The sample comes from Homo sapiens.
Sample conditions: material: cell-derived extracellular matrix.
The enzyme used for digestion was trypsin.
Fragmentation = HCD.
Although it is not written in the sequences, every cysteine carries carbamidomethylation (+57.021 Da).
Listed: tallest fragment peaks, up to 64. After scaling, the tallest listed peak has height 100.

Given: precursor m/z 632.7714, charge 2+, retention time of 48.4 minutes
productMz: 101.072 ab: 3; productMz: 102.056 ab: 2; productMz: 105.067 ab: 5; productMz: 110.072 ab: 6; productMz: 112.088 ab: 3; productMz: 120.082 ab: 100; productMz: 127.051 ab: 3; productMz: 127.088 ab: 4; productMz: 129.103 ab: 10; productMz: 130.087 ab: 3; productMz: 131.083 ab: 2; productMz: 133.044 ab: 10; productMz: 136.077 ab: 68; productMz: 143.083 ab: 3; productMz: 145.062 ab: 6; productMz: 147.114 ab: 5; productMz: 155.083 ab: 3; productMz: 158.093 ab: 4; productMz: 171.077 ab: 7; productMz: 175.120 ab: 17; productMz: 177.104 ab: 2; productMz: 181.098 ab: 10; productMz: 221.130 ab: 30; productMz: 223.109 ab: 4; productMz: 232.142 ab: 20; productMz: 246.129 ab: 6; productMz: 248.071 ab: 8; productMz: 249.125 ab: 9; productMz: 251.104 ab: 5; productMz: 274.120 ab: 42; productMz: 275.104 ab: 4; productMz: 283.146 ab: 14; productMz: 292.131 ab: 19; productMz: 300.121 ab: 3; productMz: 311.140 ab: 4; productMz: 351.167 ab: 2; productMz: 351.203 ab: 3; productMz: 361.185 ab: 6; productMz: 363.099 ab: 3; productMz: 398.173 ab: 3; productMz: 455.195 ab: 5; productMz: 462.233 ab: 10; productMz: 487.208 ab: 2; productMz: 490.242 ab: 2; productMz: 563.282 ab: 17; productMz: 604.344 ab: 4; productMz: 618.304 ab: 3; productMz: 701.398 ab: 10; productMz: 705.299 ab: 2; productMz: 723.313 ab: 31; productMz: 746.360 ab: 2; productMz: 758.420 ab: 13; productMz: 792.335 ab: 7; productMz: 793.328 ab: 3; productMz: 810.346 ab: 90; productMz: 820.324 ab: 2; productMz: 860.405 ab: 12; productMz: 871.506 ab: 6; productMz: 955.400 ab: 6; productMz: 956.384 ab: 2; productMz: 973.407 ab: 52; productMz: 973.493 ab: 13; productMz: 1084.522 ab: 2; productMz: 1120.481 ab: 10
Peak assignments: 175.120 y1, 232.142 y2, 361.185 y3, 462.233 y4, 563.282 y5, 723.313 y6, 810.346 y7, 973.407 y8, 487.208 y8++, 1120.481 y9, 145.062 b1, 292.131 b2, 455.195 b3, 158.093 y1-NH3, 705.299 y6-H2O, 792.335 y7-H2O, 955.400 y8-H2O, 956.384 y8-NH3, 274.120 b2-H2O, 223.109 int. YS-CO, 248.071 int. SC, 251.104 int. YS, 283.146 int. FY-CO, 311.140 int. FY, 398.173 int. FYS, 102.056 immonium E, 112.088 immonium R-NH3, 120.082 immonium F, 133.044 immonium C(cam), 136.077 immonium Y
Sequence: (+43.01)-TFYSCTTEGR - 99%
PTMs: carbamylation on the N-terminus
Calculated monoisotopic mass: 1263.5190 Da
Precursor error: +7.3 ppm
Explained intensity: 74%
Protein match: Fibronectin (FN1, P02751)
Location: 370-379
Organism: Homo sapiens
Neutral mass: 1263.528 Da